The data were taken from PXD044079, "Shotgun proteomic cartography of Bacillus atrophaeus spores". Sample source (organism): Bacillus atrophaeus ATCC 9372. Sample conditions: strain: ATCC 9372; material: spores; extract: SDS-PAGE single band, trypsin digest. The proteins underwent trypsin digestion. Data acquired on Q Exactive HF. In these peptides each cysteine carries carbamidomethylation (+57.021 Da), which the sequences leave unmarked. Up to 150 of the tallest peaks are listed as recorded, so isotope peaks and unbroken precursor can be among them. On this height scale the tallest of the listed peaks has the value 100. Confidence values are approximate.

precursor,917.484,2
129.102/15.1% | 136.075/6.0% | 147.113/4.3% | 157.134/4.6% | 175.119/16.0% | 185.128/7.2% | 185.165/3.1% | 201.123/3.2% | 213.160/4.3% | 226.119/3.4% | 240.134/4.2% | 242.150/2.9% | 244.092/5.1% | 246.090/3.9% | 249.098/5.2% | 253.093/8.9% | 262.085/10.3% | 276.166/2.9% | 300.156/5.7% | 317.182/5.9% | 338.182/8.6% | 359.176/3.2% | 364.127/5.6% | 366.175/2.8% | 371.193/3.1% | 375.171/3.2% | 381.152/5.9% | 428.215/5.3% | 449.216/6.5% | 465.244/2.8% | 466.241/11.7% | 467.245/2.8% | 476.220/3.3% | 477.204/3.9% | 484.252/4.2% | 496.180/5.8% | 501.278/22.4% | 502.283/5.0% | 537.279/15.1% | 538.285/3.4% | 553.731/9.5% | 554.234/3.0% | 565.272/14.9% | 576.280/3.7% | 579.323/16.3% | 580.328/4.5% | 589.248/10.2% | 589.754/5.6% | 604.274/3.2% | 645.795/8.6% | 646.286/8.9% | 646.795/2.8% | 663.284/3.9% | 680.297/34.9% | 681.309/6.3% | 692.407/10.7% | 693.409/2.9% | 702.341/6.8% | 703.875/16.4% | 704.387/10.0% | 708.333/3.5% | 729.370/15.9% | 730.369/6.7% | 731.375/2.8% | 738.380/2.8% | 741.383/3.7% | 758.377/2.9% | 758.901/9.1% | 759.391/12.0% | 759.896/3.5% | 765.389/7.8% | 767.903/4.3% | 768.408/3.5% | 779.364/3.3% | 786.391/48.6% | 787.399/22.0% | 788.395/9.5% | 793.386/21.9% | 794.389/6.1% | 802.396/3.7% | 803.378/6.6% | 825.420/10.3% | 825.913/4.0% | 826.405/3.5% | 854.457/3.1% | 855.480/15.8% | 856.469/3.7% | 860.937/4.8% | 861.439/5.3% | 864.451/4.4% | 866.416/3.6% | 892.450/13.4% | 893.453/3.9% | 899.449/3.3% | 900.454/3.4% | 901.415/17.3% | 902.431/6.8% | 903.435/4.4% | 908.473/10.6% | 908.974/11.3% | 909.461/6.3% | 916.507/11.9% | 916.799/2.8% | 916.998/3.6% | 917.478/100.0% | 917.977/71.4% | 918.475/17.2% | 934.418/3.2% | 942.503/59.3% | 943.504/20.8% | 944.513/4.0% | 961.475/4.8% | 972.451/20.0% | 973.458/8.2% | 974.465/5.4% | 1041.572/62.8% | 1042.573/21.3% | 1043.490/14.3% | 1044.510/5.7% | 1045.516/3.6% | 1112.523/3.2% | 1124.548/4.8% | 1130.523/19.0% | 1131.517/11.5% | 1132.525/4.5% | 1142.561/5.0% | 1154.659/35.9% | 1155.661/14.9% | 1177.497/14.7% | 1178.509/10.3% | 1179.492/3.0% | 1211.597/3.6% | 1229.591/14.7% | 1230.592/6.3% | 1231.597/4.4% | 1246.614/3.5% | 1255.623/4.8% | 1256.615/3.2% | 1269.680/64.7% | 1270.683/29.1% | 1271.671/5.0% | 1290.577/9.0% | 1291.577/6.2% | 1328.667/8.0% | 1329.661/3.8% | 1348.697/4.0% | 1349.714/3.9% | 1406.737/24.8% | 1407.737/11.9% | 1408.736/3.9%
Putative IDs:
#1 LADQHDIVSYILQYR, probability 90%
Modifications: none
Intensity explained: 61%
Species: Bacillus atrophaeus
Fragment annotation:
- y1 +R, 175.119
- y2 +Y, 338.182
- y3 +Q, 466.241
- y4 +L, 579.323
- y5 +I, 692.407
- y6 +Y, 855.480
- y7 +S, 942.503
- y8 +V, 1041.572
- y9 +I, 1154.659
- y10 +D, 1269.680
- y11 +H, 1406.737
- y11^2, 703.875
- y12^2 +Q, 767.903
- y13^2 +D, 825.420
- y14^2 +A, 860.937
- b2 +LA, 185.128
- b3 +D, 300.156
- b4 +Q, 428.215
- b5 +H, 565.272
- b6 +D, 680.297
- b7 +I, 793.386
- b8 +V, 892.450
- b10 +SY, 1142.561
- b11 +I, 1255.623
- y3-NH3, 449.216
- y12-H2O^2, 758.901
- y12-NH3^2, 759.391
- b9-H2O, 961.475
- b10-H2O, 1124.548
- a2, 157.134
- a5, 537.279
- a7, 765.389
- a8, 864.451
- precursor-H2O^2, 908.473
- precursor^2, 917.478
- int(IV-CO), 185.165
- int(IV), 213.160
- int(LQ), 242.150
- int(DQ), 244.092
- int(HD), 253.093
- int(HDI), 366.175
- int(DQH), 381.152
- int(HDIV), 465.244
- int(DQHD), 496.180
- Y immonium, 136.075
- y3 isotope, 467.245
- a5 isotope, 538.285
- y4 isotope, 580.328
- y5 isotope, 693.409
- y12-NH3^2 isotope, 759.896
- y12^2 isotope, 768.408
- b7 isotope, 794.389
- y14^2 isotope, 861.439
- b8 isotope, 893.453
- precursor-H2O^2 isotope, 908.974
- precursor^2 isotope, 917.977
- precursor^2 2nd isotope, 918.475
- y7 isotope, 943.504
- y7 2nd isotope, 944.513
- y8 isotope, 1042.573
- y9 isotope, 1155.661
- y10 isotope, 1270.683
- y11 isotope, 1407.737
- y11 2nd isotope, 1408.736